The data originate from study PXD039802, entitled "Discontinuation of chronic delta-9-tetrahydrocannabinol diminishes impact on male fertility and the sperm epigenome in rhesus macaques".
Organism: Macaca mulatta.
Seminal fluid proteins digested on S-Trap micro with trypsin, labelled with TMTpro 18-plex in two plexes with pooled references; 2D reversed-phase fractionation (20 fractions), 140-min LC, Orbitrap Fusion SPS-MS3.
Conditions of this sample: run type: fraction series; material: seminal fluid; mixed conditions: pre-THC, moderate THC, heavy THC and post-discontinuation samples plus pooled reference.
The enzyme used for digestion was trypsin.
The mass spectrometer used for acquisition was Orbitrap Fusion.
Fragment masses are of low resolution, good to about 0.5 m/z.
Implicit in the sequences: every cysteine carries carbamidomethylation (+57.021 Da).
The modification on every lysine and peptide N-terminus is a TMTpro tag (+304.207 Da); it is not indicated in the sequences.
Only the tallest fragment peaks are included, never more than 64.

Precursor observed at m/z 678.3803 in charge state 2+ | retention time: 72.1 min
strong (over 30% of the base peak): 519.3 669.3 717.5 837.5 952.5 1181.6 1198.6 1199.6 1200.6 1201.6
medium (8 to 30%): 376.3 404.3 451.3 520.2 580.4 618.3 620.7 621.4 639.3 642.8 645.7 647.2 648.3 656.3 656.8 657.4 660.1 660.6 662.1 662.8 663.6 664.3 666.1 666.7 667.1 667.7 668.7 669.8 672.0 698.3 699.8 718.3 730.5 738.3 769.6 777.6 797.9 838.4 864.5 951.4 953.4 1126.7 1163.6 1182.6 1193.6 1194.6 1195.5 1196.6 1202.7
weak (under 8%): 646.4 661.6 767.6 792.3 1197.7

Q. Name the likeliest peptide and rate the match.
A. VDVVFSTER
ID confidence: almost certain, 99%

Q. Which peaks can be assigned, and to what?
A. 639.3: y5; 738.3: y6; 837.5: y7; 952.5: y8; 404.3: b1; 519.3: b2; 618.3: b3; 717.5: b4; 864.5: b5; 1181.6: b8; 1163.6: b8-H2O; 376.3: a1; 669.3: prec-H2O^2; 520.2: b2 13C; 718.3: b4 13C; 838.4: y7 13C; 953.4: y8 13C; 1182.6: b8 13C